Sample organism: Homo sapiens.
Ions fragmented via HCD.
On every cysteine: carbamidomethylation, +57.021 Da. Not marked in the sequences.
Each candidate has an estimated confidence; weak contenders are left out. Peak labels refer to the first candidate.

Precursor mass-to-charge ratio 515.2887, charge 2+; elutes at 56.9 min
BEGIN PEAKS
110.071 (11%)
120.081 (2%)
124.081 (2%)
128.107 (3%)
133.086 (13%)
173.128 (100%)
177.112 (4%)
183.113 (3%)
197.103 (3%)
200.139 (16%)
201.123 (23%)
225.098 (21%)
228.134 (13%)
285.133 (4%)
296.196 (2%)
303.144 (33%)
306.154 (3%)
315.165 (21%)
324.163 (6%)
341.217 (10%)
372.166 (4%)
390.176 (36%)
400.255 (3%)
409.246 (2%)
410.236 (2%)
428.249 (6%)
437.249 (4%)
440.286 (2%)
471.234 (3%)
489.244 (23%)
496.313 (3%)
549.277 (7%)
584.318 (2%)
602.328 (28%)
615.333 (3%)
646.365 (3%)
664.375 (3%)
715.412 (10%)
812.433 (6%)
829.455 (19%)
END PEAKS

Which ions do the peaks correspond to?
H immonium 110.071; F immonium 120.081; a2 173.128; b2-H2O 183.113; int. SH-CO 197.103; int. LN-CO 200.139; b2 201.123; int. SH 225.098; int. LN 228.134; y2-H2O 285.133; y2 303.144; int. VSH-H2O 306.154; b3 315.165; int. VSH 324.163; int. LNL 341.217; y3-H2O 372.166; y3 390.176; a4 400.255; b4-H2O 410.236; b4 428.249; int. LVSH 437.249; int. NLLV 440.286; y4-H2O 471.234; y4 489.244; y5-H2O 584.318; y5 602.328; y6 715.412; y7-NH3 812.433; y7 829.455

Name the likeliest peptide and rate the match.
- SLNLLVSHF, secure, 99%

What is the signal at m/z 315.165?
Peak at m/z 315.165, assigned b3: the first 3 residues (SLN), charge 1+.

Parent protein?
Ephexin-1 (NGEF, Q8N5V2), residues 291 to 299.

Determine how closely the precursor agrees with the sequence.
Calculated m/z: 515.2900; error: -2.6 ppm.

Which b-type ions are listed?
b2, b3 and b4.